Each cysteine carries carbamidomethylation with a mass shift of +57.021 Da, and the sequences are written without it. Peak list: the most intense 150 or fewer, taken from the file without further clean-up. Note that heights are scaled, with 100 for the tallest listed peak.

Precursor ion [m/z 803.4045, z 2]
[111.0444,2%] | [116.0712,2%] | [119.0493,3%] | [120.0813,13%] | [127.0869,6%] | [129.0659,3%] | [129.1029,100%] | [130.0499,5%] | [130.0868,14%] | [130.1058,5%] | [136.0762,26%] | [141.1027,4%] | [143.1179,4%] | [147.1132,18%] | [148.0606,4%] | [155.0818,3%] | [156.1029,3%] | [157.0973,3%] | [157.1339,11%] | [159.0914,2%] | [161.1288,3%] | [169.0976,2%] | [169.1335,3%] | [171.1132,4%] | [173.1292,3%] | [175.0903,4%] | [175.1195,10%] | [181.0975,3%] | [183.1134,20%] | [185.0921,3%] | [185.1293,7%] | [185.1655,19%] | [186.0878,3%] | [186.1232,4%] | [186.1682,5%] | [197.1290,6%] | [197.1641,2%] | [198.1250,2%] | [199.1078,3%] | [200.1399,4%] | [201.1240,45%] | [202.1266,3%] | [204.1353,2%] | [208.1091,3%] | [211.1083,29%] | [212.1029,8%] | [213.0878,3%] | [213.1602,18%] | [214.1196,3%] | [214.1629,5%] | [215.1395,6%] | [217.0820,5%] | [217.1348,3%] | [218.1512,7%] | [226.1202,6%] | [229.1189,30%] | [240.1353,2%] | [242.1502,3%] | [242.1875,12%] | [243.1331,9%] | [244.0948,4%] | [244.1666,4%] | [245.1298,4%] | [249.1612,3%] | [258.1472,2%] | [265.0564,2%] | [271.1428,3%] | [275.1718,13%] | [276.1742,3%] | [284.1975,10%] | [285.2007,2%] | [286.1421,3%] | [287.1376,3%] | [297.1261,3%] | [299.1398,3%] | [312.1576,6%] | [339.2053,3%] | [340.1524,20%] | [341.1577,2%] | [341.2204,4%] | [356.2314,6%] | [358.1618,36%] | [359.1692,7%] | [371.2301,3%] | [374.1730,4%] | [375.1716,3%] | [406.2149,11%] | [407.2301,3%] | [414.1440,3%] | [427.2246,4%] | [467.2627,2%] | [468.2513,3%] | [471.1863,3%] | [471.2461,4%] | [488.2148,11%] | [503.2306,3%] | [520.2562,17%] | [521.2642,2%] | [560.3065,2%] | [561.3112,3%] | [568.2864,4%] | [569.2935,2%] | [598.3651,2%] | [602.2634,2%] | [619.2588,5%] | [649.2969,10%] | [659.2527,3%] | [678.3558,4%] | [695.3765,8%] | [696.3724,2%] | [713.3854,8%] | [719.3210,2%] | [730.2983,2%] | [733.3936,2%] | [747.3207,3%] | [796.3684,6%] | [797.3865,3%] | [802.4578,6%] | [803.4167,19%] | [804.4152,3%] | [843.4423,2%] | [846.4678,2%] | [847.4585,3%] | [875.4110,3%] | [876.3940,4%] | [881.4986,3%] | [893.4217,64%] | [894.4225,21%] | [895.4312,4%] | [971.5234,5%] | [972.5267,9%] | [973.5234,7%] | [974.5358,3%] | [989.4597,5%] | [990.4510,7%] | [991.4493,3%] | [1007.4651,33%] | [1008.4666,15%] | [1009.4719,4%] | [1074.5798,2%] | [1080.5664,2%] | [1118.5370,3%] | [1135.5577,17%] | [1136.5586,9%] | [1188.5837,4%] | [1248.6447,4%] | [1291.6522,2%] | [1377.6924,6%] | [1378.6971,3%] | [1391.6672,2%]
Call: EVELKNPFENMGAK (0.99)
Formula: C70H112N18O23S
Explained intensity: 62%
Bonds covered: 12 of 13
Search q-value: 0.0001
Order not shown by the fragments: E1-V2
Ions assigned: 147.1132 -> y1, 218.1512 -> y2, 275.1718 -> y3, 406.2149 -> y4, 520.2562 -> y5, 649.2969 -> y6, 796.3684 -> y7, 893.4217 -> y8, 1007.4651 -> y9, 1135.5577 -> y10, 568.2864 -> y10(2+), 1248.6447 -> y11, 1377.6924 -> y12, 229.1189 -> b2, 358.1618 -> b3, 471.2461 -> b4, 713.3854 -> b6, 129.1029 -> y1-H2O, 130.0868 -> y1-NH3, 200.1399 -> y2-H2O, 258.1472 -> y3-NH3, 503.2306 -> y5-NH3, 875.4110 -> y8-H2O, 876.3940 -> y8-NH3, 989.4597 -> y9-H2O, 1118.5370 -> y10-NH3, 211.1083 -> b2-H2O, 340.1524 -> b3-H2O, 695.3765 -> b6-H2O, 201.1240 -> a2, 129.0659 -> int GA, 212.1029 -> int NP, 215.1395 -> int EL-CO, 217.1348 -> int PF-CO, 242.1875 -> int LK, 243.1331 -> int EL, 244.0948 -> int EN, 245.1298 -> int PF, 356.2314 -> int LKN, 371.2301 -> int ELK, 374.1730 -> int PFE, 488.2148 -> int NPFE, 619.2588 -> int PFENM, 120.0813 -> imm(F), 130.1058 -> y1-H2O iso1, 202.1266 -> a2 iso1, 276.1742 -> y3 iso1, 341.1577 -> b3-H2O iso1, 521.2642 -> y5 iso1, 894.4225 -> y8 iso1, 895.4312 -> y8 iso2, 1008.4666 -> y9 iso1, 1009.4719 -> y9 iso2, 1136.5586 -> y10 iso1, 1378.6971 -> y12 iso1

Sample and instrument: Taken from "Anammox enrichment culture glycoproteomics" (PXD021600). Species in the dataset: Candidatus Kuenenia stuttgartensis and Candidatus Brocadia sapporoensis. Conditions of this sample: material: enrichment culture biomass. The protease used was trypsin. MS/MS on Q Exactive, fragmentation by HCD.